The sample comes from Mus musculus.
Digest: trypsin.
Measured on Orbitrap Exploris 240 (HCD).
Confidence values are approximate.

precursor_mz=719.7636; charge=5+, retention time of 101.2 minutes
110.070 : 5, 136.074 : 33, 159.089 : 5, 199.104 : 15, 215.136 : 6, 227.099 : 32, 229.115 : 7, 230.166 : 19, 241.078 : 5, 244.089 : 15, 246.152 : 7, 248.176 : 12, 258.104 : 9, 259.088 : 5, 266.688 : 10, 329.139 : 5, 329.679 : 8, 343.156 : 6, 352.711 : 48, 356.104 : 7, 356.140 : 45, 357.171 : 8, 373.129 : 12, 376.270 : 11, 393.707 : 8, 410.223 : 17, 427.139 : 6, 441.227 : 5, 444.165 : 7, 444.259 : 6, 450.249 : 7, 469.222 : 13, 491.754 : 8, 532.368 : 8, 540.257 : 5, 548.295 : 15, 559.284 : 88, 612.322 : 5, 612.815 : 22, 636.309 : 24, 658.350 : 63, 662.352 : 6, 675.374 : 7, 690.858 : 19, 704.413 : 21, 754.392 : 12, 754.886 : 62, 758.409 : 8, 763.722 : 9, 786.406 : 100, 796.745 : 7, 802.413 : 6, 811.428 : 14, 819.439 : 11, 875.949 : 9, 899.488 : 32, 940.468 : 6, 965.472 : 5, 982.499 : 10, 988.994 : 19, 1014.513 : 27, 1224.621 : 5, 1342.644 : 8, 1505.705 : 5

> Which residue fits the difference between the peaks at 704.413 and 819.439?
For a gap of 115.026, the match is asparagine (N) with deamidation, with residue mass 115.027.

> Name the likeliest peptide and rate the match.
[+229.1629]-DVDVQIDQEAYLPEEIAGGVEIYN[+0.9840]GDRK[+229.1629] (confident)

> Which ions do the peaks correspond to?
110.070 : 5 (unknown), 136.074 : 33 (imm Y), 159.089 : 5 (unknown), 199.104 : 15 (int PE-CO), 215.136 : 6 (unknown), 227.099 : 32 (int PE), 229.115 : 7 (int ID), 230.166 : 19 (whole tag), 241.078 : 5 (int EE-H2O), 244.089 : 15 (int DQ), 246.152 : 7 (unknown), 248.176 : 12 (unknown), 258.104 : 9 (int QE), 259.088 : 5 (int EE), 266.688 : 10 (y2 2+), 329.139 : 5 (int QEA), 329.679 : 8 (unknown), 343.156 : 6 (int DVQ), 352.711 : 48 (y4 2+), 356.104 : 7 (unknown), 356.140 : 45 (int PEE), 357.171 : 8 (int QID), 373.129 : 12 (int DQE), 376.270 : 11 (y1), 393.707 : 8 (unknown), 410.223 : 17 (y5 2+), 427.139 : 6 (unknown), 441.227 : 5 (unknown), 444.165 : 7 (int DQEA), 444.259 : 6 (b2), 450.249 : 7 (unknown), 469.222 : 13 (int LPEE), 491.754 : 8 (y6 2+), 532.368 : 8 (y2), 540.257 : 5 (int PEEIA), 548.295 : 15 (y7 2+), 559.284 : 88 (b3), 612.322 : 5 (unknown), 612.815 : 22 (y8 2+), 636.309 : 24 (unknown), 658.350 : 63 (b4), 662.352 : 6 (y9 2+), 675.374 : 7 (unknown), 690.858 : 19 (y10 2+), 704.413 : 21 (y4), 754.392 : 12 (unknown), 754.886 : 62 (y12 2+), 758.409 : 8 (a5), 763.722 : 9 (unknown), 786.406 : 100 (b5), 796.745 : 7 (unknown), 802.413 : 6 (y5-NH3), 811.428 : 14 (y13 2+), 819.439 : 11 (y5), 875.949 : 9 (y14 2+), 899.488 : 32 (b6), 940.468 : 6 (y15 2+), 965.472 : 5 (y6-NH3), 982.499 : 10 (y6), 988.994 : 19 (y16 2+), 1014.513 : 27 (b7), 1224.621 : 5 (y8), 1342.644 : 8 (b10), 1505.705 : 5 (b11)